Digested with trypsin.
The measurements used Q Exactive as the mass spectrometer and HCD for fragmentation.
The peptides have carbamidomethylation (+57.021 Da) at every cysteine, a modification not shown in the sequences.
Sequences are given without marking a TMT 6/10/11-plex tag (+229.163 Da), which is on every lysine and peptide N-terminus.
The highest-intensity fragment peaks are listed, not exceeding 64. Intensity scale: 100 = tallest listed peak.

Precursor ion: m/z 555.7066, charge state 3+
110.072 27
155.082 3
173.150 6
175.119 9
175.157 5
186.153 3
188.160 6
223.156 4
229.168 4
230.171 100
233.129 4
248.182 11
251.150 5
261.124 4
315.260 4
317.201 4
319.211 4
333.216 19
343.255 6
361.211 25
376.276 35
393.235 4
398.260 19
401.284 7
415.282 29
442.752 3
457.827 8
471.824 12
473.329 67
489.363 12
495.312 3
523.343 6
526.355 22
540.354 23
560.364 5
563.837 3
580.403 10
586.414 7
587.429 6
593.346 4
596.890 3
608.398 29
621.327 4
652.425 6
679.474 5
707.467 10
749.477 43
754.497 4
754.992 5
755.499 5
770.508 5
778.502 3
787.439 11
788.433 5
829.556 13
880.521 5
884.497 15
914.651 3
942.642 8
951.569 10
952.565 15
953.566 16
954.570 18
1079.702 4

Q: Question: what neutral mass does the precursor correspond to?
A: 1664.098 Da [(m/z − 1.00728) × 3].

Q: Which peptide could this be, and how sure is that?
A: KLELHLPK
Posterior probability: 0.99

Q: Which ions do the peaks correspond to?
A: {"376.276": "y1", "473.329": "y2", "586.414": "y3", "587.429": "b1", "829.556": "b3", "415.282": "b3^2", "942.642": "b4", "471.824": "b4^2", "1079.702": "b5", "540.354": "b5^2", "596.890": "b6^2", "914.651": "a4", "110.072": "imm. H", "230.171": "intact tag"}